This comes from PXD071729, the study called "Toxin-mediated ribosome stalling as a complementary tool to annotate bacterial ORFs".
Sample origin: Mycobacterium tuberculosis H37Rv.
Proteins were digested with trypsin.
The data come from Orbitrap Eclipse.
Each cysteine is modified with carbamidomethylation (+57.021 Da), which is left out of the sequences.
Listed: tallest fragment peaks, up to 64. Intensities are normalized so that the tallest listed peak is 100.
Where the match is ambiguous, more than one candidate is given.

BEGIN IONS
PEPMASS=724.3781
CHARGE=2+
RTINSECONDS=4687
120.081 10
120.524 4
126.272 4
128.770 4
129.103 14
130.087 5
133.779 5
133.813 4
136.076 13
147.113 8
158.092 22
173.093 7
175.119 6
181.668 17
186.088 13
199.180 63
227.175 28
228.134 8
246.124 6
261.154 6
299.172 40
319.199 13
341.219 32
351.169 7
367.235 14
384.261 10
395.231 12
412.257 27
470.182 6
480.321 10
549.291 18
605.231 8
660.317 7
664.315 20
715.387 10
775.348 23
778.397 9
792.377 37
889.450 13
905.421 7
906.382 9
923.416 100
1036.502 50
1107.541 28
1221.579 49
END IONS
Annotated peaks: 129.103 y1-H2O+; 130.087 y1-NH3+; 147.113 y1+; 158.092 int(NA-CO); 173.093 int(TA); 186.088 int(NA); 199.180 a2+; 227.175 b2+; 228.134 int(LN); 299.172 int(LNA); 319.199 y3+; 341.219 b3+; 384.261 a4+; 395.231 b4-NH3+; 412.257 b4+; 549.291 y5+; 664.315 y6+; 775.348 y7-NH3+; 792.377 y7+; 906.382 y8-NH3+; 923.416 y8+; 1036.502 y9+; 1107.541 y10+; 1221.579 y11+
Peptide matches:
1. LLNALMQDTETAK (prob. 99%)
PTMs: none; Formula: C61H106N16O22S; Error: +1.9 ppm; Explained intensity: 79%; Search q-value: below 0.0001; Organism: Mycobacterium tuberculosis; Measured neutral mass: 1446.742 Da